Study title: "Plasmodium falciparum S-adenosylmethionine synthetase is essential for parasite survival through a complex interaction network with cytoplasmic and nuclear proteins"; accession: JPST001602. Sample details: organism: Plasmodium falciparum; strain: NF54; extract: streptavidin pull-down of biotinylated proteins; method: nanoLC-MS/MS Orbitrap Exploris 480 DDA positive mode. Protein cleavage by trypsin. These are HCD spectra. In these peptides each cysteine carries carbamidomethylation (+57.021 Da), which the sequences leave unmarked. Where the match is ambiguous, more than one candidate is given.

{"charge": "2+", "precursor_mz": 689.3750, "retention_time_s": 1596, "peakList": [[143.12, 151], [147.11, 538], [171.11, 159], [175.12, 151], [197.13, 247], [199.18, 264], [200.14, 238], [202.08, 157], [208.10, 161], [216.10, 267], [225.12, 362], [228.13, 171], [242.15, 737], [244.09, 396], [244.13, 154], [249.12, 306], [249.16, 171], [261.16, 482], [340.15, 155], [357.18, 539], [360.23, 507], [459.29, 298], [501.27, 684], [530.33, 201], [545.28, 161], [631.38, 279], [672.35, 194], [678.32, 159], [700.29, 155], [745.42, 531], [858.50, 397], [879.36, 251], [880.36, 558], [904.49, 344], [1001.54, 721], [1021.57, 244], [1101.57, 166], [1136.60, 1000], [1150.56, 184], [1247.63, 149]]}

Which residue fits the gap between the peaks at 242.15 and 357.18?
The peaks are 115.03 apart, matching aspartate (D) with residue mass 115.03.

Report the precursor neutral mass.
1376.735 Da, which is the difference m/z − 1.00728 multiplied by 2.

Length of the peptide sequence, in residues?
Its length is 12 residues.

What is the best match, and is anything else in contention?
LQDYLNTAVVNK (0.99)

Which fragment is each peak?
AV-CO internal: 143.12
y1: 147.11
AV internal: 171.11
LN-CO internal: 200.14
NT internal: 216.10
b2-NH3: 225.12
LN internal: 228.13
b2: 242.15
QD internal: 244.09
y2-NH3: 244.13
y2: 261.16
b3-NH3: 340.15
b3: 357.18
y3: 360.23
y4: 459.29
y5: 530.33
y6: 631.38
y7: 745.42
y8: 858.50
y9: 1021.57
y10: 1136.60
y11-NH3: 1247.63